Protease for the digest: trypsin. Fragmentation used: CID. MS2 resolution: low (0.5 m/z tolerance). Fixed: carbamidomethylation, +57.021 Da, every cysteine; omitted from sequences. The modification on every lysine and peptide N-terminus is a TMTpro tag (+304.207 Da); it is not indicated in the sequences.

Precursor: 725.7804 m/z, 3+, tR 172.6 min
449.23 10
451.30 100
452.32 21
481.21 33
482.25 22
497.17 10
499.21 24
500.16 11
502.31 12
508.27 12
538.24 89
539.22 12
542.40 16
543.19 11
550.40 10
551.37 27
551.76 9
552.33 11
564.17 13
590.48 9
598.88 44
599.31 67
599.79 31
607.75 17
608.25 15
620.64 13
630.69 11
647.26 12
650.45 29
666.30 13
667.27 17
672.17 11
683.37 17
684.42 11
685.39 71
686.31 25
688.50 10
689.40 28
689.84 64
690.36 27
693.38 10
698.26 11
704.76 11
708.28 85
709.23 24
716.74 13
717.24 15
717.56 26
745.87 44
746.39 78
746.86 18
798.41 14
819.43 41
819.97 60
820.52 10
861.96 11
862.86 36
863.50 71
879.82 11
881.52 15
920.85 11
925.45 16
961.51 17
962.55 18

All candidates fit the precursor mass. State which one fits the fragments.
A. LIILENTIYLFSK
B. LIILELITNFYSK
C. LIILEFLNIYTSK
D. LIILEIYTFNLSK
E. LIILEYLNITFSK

The answer is A. Matched ions (b and y): 7 for A, 5 for B, 3 for C, 3 for D and 5 for E.

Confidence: 99%
Fragment ions: y(1) 451.30, y(1) isotope 452.32, y(2) 538.24, y(2) isotope 539.22, b(7)++ 551.37, b(8)-H2O++ 598.88, y(3) 685.39, y(3) isotope 686.31, b(9)++ 689.84, b(10)++ 746.39, y(4) 798.41, b(11)++ 819.97, b(12)++ 863.50, y(12)++ 879.82, y(5) 961.51